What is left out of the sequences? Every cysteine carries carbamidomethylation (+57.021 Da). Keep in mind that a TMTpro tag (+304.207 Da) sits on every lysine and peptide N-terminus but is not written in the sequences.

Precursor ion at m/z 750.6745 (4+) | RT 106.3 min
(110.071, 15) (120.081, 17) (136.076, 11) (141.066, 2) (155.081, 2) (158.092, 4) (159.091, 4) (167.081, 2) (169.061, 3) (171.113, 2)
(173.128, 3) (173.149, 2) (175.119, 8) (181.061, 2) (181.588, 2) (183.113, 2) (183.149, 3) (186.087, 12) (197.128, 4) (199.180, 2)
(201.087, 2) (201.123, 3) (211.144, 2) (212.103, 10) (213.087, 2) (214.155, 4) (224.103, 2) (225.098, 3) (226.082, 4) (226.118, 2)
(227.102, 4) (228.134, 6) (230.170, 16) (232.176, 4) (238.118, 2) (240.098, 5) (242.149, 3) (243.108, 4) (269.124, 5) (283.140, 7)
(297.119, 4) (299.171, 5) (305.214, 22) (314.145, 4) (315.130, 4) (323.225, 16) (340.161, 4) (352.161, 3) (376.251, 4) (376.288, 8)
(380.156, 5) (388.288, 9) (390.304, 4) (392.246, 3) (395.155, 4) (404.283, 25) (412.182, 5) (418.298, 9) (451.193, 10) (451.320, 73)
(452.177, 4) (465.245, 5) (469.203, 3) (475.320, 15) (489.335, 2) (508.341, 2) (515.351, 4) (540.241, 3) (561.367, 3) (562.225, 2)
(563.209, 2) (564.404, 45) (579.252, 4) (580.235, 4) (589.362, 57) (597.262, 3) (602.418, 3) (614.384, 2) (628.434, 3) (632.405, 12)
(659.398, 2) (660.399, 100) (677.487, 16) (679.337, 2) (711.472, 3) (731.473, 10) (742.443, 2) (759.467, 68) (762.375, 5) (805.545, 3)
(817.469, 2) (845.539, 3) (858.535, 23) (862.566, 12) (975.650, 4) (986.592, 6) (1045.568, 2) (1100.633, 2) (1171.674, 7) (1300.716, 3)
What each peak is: 451.320 -> y1 +K, 564.404 -> y2 +L, 677.487 -> y3 +L, 805.545 -> y4 +Q, 862.566 -> y5 +G, 975.650 -> y6 +L, 404.283 -> b1 +V, 475.320 -> b2 +A, 589.362 -> b3 +N, 660.399 -> b4 +A, 759.467 -> b5 +V, 858.535 -> b6 +V, 986.592 -> b7 +Q, 1100.633 -> b8 +N, 1171.674 -> b9 +A, 1300.716 -> b10 +E, 845.539 -> y5-NH3, 742.443 -> b5-NH3, 376.288 -> a1, 561.367 -> a3, 632.405 -> a4, 731.473 -> a5, 155.081 -> int GP, 158.092 -> int AN-CO, 171.113 -> int AV, 186.087 -> int AN, 201.087 -> int AE, 212.103 -> int PN, 214.155 -> int QL-CO, 228.134 -> int VQ, 242.149 -> int QL, 243.108 -> int QN, 269.124 -> int GPN, 283.140 -> int QGP, 297.119 -> int NAE-H2O, 299.171 -> int QLG, 314.145 -> int QNA, 315.130 -> int NAE, 340.161 -> int GPNA, 412.182 -> int EQGP, 540.241 -> int PNAEQ, 305.214 -> cleaved tag
Candidate: VANAVVQNAEQGPNAEQLGQLLK
Probability correct: 0.99
Could also be: none
Chemical formula: C118[13C]14H221N33[15N]4O41 | Calculated monoisotopic mass: 2998.6697 Da | Precursor mass error: -0.3 ppm | Cleavages seen: 16 of 22 | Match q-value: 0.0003 | Source protein: Serine/threonine-protein phosphatase 6 regulatory subunit 1 (Ppp6r1, Q7TSI3) | Position in protein: 470-492 | Organism: Mus musculus | Residues whose order the peaks leave open: Q11-Q17

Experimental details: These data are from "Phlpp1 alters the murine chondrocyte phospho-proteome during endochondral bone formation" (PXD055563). Sample source (organism): Mus musculus. The sample: material: chondrocytes; extract: total protein (unenriched); fraction: 06. The protein sample was treated with trypsin for digestion. MS/MS acquired on Orbitrap Fusion Lumos.